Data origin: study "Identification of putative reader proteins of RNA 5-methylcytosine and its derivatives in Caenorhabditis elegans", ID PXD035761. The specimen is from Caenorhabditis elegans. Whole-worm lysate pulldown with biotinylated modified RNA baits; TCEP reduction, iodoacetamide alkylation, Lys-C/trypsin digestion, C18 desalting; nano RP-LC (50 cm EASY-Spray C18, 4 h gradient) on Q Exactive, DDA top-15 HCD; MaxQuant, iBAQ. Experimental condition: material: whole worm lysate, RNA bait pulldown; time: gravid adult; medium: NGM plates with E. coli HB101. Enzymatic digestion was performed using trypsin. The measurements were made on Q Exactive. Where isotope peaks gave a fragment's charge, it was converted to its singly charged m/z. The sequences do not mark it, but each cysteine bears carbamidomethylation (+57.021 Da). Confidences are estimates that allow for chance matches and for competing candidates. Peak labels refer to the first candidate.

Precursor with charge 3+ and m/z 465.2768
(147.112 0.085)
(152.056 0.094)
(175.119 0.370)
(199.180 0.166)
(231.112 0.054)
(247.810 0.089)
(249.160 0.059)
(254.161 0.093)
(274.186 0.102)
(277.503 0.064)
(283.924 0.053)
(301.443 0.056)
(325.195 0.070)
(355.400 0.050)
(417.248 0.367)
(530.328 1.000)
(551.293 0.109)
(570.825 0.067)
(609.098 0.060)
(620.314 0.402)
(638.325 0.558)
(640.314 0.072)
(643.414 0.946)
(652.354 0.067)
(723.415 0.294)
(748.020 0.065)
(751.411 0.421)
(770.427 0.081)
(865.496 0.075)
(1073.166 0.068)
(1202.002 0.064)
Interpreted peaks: 175.119 (y1) | 417.248 (y3) | 530.328 (y4) | 643.414 (y5) | 570.825 (y10(2+)) | 254.161 (b2) | 325.195 (b3) | 551.293 (b5) | 638.325 (b6) | 751.411 (b7) | 620.314 (b6-H2O) | 723.415 (a7)
Proposed sequence: RPAPESIILLER
Confidence: 99%
Runners-up: none found
PTMs: none | Molecular formula: C62H108N18O18 | Theoretical neutral mass: 1392.8089 Da | Share of listed intensity explained: 77% | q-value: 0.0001 | From protein: DRIM domain-containing protein (utp-20, Q19545) | Protein positions: 1314-1325